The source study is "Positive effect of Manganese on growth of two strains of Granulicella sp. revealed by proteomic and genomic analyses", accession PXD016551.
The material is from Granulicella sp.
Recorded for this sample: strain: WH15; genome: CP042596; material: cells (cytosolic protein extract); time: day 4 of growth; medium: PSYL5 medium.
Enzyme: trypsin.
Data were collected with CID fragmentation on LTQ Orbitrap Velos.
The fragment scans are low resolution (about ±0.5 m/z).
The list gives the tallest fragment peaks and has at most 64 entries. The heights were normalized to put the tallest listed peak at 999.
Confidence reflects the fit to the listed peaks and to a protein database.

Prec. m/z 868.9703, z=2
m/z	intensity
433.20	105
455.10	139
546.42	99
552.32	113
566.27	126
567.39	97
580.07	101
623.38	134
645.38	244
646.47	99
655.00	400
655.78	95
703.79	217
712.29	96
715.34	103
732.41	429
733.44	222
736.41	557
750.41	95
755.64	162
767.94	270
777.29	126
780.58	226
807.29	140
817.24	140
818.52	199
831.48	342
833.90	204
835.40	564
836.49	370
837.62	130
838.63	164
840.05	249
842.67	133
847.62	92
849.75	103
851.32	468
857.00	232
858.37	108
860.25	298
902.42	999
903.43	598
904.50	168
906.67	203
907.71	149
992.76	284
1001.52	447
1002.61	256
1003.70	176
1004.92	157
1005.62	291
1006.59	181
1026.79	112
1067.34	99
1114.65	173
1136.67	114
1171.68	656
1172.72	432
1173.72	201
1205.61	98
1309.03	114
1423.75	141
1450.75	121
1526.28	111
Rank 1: AIEDHGLVAVSVLSGNR
Confidence: near certain
Modifications: none; Calculated mass: 1735.9217 Da; Precursor error: +2.5 ppm; Explained intensity: 57%; Bond coverage: 11 of 16; Order taken from the database: A1-E3, S14-R17
Fragment annotation: 433.20: y4; 546.42: y5; 566.27: b5; 623.38: b6; 645.38: y6; 646.47: y6 iso1; 655.00: y13++; 715.34: y7-NH3; 732.41: y7; 733.44: y7 iso1; 736.41: b7; 831.48: y8; 835.40: b8; 836.49: b8 iso1; 860.25: p-H2O++; 902.42: y9; 903.43: y9 iso1; 1001.52: y10; 1002.61: y10 iso1; 1005.62: b10; 1006.59: b10 iso1; 1114.65: y11; 1171.68: y12; 1172.72: y12 iso1; 1423.75: y14